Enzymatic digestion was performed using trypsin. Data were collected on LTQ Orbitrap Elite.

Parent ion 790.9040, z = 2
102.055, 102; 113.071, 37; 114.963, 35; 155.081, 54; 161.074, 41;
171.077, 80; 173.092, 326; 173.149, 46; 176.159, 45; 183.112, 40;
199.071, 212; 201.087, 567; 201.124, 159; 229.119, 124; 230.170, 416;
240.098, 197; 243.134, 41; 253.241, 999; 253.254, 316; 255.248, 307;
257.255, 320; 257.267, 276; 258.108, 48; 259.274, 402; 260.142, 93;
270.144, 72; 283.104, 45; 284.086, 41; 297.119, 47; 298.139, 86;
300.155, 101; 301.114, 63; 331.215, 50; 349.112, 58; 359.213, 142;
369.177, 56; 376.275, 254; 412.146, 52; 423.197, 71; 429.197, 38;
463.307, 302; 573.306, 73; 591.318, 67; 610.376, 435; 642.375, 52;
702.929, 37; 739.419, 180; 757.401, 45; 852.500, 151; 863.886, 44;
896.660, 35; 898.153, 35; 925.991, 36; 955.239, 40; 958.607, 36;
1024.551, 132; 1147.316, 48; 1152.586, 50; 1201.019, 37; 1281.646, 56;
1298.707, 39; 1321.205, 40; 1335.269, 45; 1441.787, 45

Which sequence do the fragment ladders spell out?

Taking the precursor at m/z 790.9040 with its charge of 2+, we get a neutral mass of 1579.793 Da.

The y series is read from the C-terminus and starts from water plus a proton (19.018):
y1 376.275: +357.257 = K(+229.16)
y2 463.307: +87.032 = S
y3 610.376: +147.069 = F
y4 739.419: +129.043 = E
y5 852.500: +113.081 = L/I
y7 1024.551: +172.051 = maybe D + G; order not shown
y9 1281.646: +257.095 = maybe C(+57.02) + P, or E + Q; order not shown
Delta (MH+ - last y): 299.15 = maybe L/I + W; order not shown

b series, N-terminal residue first, counted from a proton (1.007):
b2 201.087: +200.080 = maybe A + E; order not shown
b3 300.155: +99.068 = V
b4 429.197: +129.042 = E

Across the two ladders, b 429.197 to the complement of y 1024.551: 128.06 = Q

Combined: <gap 200.080>VEQ<gap 172.051>LEFSK(tmt). These steps give only the mass of each gap. Read L as L or I.

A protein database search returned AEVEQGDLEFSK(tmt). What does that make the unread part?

- AE: calculated 200.080, observed 200.080
- GD: calculated 172.048, observed 172.051
Peptide mass: 1579.793 Da (calculated).

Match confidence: very high, 99%
What each peak is: imm. E 102.055 | a2 173.092 | b2 201.087 | tag ion 230.170 | b3 300.155 | int(QGD) 301.114 | y1 376.275 | b4 429.197 | y2 463.307 | y3 610.376 | y4 739.419 | y5 852.500 | y7 1024.551 | y9 1281.646